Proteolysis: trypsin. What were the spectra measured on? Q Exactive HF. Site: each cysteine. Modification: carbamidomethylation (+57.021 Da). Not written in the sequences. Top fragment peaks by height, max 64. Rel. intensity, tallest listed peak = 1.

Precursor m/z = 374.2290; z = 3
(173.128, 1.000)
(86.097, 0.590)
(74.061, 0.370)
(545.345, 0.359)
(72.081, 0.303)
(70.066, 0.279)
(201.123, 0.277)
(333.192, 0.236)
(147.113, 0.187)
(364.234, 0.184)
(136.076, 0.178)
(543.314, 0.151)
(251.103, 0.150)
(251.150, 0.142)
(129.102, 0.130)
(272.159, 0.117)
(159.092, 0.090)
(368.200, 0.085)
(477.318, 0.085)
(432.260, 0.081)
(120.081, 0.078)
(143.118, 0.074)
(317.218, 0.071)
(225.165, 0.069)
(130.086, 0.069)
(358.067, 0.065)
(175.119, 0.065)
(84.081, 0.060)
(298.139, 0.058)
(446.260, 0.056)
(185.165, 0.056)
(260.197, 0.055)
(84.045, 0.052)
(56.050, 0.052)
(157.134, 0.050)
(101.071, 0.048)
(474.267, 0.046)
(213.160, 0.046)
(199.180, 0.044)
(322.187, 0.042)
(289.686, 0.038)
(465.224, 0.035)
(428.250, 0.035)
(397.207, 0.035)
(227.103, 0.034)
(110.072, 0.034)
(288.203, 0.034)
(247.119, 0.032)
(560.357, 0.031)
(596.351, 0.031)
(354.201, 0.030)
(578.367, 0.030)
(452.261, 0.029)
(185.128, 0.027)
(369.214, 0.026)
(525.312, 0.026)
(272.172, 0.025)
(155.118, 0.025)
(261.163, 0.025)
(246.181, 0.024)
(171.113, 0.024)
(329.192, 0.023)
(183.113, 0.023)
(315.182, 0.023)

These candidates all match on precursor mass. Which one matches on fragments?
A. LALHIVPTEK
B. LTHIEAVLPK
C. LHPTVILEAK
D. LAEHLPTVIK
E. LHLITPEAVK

Best fit: E
b and y ions matched: 3 for A, 2 for B, 4 for C, 4 for D and 12 for E.

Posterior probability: 99%
Annotation: 70.066: imm. P, 72.081: imm. V, 74.061: y1(2+), 84.045: imm. E-H2O, 84.081: imm. K-NH3, 86.097: imm. L/I, 110.072: imm. H, 129.102: y1-H2O, 130.086: y1-NH3, 143.118: int AV-CO, 147.113: y1, 171.113: int AV, 227.103: int PE, 246.181: y2, 251.150: b2, 272.159: y5(2+), 289.686: b5(2+), 298.139: int PEA, 317.218: y3, 364.234: b3, 397.207: int PEAV, 428.250: y4-H2O, 446.260: y4, 477.318: b4, 543.314: y5, 560.357: b5-H2O, 578.367: b5